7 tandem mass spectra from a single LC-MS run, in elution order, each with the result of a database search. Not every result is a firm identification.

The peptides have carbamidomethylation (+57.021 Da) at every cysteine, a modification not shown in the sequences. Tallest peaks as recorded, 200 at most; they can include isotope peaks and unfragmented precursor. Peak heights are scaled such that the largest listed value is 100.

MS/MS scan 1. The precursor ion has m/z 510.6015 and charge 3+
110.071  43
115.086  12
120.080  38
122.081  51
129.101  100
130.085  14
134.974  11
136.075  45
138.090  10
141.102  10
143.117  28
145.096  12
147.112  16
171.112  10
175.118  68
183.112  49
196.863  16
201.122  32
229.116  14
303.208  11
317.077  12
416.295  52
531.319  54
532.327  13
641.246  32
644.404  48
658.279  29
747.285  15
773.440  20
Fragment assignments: no assignments
Possible sequences: none found

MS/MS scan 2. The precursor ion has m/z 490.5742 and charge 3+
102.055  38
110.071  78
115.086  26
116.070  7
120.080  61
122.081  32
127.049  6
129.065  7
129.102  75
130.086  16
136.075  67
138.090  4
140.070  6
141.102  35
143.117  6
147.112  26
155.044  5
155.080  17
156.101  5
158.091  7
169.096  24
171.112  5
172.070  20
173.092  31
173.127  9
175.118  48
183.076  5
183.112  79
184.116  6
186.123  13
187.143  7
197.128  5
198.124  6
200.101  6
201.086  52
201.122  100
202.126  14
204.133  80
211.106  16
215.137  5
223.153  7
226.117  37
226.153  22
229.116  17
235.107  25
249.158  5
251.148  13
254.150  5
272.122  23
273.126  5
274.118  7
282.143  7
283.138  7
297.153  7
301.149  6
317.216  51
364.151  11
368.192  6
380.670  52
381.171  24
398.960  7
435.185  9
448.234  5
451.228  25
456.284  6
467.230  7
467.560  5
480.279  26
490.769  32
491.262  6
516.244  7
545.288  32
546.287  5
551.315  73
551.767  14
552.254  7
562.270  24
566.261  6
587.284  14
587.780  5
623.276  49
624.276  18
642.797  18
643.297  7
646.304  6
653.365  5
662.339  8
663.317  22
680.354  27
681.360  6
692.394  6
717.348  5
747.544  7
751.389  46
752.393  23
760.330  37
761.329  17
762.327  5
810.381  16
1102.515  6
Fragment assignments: 102.055 immonium E | 110.071 immonium H | 120.080 immonium F | 141.102 a2+ | 158.091 y1-NH3+ | 169.096 b2+ | 175.118 y1+ | 200.101 int AAG | 226.117 y3++ | 297.153 b3+ | 301.149 int AAGT | 368.192 b4+ | 380.670 y6++ | 381.171 y6++ iso1 | 451.228 y3+ | 516.244 y9++ | 551.767 y10++ | 566.261 y4+ | 587.284 y11++ | 587.780 y11++ iso1 | 623.276 y5+ | 624.276 y5+ iso1 | 642.797 y12-NH3++ | 643.297 y12-NH3++ iso1 | 760.330 y6+ | 761.329 y6+ iso1 | 762.327 y6+ iso2 | 1102.515 y10+
Possible sequences:
* APQAAGTIHGDFER: 0.99

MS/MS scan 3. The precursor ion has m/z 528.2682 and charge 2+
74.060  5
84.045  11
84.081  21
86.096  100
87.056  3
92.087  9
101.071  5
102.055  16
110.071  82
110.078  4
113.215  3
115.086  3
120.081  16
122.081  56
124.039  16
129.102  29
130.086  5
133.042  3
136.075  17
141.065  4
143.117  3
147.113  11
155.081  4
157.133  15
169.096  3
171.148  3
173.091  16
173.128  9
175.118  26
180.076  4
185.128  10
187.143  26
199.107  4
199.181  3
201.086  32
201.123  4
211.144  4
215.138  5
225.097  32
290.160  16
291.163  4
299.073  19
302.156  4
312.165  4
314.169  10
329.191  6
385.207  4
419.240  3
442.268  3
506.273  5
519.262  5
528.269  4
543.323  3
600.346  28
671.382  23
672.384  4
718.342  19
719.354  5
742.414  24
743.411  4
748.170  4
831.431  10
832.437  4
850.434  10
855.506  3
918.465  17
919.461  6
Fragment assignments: 86.096 immonium L/I | 110.071 immonium H | 175.118 y1+ | 225.097 b2+ | 419.240 y3+ | 506.273 y4+ | 519.262 precursor-H2O++ | 528.269 precursor++ | 718.342 y6+ | 831.431 y7+ | 832.437 y7+ iso1 | 918.465 y8+ | 919.461 y8+ iso1
Possible sequences:
* HSLPDSIMR: 0.99

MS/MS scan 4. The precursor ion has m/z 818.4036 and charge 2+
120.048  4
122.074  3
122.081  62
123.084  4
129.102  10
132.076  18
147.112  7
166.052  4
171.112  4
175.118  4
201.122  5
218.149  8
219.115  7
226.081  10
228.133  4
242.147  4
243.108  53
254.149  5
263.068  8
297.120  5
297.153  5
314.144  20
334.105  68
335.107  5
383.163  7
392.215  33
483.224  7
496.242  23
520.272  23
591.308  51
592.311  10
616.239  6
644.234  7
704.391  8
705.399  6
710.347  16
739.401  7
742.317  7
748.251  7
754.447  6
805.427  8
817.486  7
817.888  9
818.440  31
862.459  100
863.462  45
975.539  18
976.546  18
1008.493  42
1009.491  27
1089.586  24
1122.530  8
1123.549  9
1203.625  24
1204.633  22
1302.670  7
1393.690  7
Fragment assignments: 129.102 y1-H2O+ | 147.112 y1+ | 171.112 int LG | 228.133 int NL | 263.068 int DM[+15.9949] | 334.105 b3+ | 335.107 b3+ iso1 | 392.215 y4+ | 520.272 y5+ | 591.308 y6+ | 592.311 y6+ iso1 | 644.234 b6-NH3+ | 704.391 y7+ | 705.399 y7+ iso1 | 710.347 b7-CH4SO+ | 862.459 y9+ | 863.462 y9+ iso1 | 975.539 y10+ | 976.546 y10+ iso1 | 1089.586 y11+ | 1203.625 y12+ | 1204.633 y12+ iso1
Possible sequences:
* ADM[+15.9949]VNNLGTIAQSGTK: 0.99
Another precursor seems to contribute: NQASLNPTNTVYDAK (2+, m/z 818.40): 218.149 y2+ | 243.108 b2+ | 314.144 b3+ | 1008.493 y9+ | 1122.530 y10+ | 1393.690 y13+

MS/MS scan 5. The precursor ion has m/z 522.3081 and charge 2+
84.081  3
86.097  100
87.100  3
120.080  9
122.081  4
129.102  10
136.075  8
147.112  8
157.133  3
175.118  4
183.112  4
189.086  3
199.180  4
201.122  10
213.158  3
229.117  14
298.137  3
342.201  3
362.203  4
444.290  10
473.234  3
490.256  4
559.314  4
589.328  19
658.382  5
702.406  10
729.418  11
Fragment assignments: 84.081 immonium K-NH3 | 86.097 immonium L/I | 87.100 immonium L/I iso1 | 129.102 y1-H2O+ | 147.112 y1+ | 201.122 a2+ | 213.158 int VL | 229.117 b2+ | 342.201 b3+ | 362.203 y3+ | 473.234 y5-NH3+ | 490.256 y5+ | 589.328 y6+ | 702.406 y7+
Possible sequences:
* EVLIVAGTNK: 0.90

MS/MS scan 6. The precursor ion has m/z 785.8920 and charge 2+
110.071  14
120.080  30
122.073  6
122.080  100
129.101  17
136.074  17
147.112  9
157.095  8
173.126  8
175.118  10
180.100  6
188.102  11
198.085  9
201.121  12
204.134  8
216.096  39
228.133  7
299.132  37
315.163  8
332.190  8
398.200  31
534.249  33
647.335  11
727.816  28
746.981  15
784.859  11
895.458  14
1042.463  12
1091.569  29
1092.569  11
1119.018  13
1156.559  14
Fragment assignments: 120.080 immonium F | 129.101 y1-H2O+ | 147.112 y1+ | 173.126 int TV-CO | 188.102 a2+ | 198.085 b2-H2O+ | 201.121 int TV | 204.134 y2+ | 216.096 b2+ | 299.132 b3-H2O+ | 315.163 y3-NH3+ | 332.190 y3+ | 398.200 b4-H2O+ | 534.249 y5+ | 647.335 y6+ | 895.458 y8+ | 1042.463 y9+ | 1091.569 y10-CH4SO+ | 1092.569 y10-CH4SO+ iso1
Possible sequences:
* NTTVLM[+15.9949]TFISDQGK: 0.99

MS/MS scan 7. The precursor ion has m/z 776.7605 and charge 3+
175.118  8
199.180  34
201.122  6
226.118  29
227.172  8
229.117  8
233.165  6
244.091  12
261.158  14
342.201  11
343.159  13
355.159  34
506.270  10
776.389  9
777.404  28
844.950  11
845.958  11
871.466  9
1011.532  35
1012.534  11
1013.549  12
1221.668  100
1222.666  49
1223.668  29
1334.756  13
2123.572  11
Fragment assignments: 175.118 y1+ | 199.180 a2+ | 201.122 int LD-CO | 226.118 int PQ | 227.172 b2+ | 229.117 int LD | 233.165 int FL-CO | 244.091 int DAG | 261.158 int FL | 342.201 b3+ | 343.159 int DAGV | 355.159 int PQE | 506.270 y8++ | 844.950 y14++ | 871.466 y15-H2O++ | 1011.532 y8+ | 1012.534 y8+ iso1 | 1221.668 y10+ | 1222.666 y10+ iso1 | 1223.668 y10+ iso2 | 1334.756 y11+
Possible sequences:
* LLDAGVAPQEIPLPHEFLVNR: 0.90

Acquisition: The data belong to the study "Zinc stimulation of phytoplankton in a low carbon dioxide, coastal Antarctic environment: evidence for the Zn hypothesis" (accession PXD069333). Shipboard incubation experiments with natural coastal Antarctic phytoplankton communities tested whether zinc, iron and vitamin B12 limit growth. Seawater was amended with iron, zinc, B12, combinations, or the iron chelator desferrioxamine B, and the biomass was analysed by metaproteomics to detect zinc and iron stress proteins. Experimental condition: organism: marine phytoplankton community (marine metagenome); material: seawater particulate biomass on GFF filter; setting: coastal Antarctic surface ocean, shipboard incubation; treatment: iron. Protein digestion was performed with trypsin. Spectra were acquired on Orbitrap Fusion.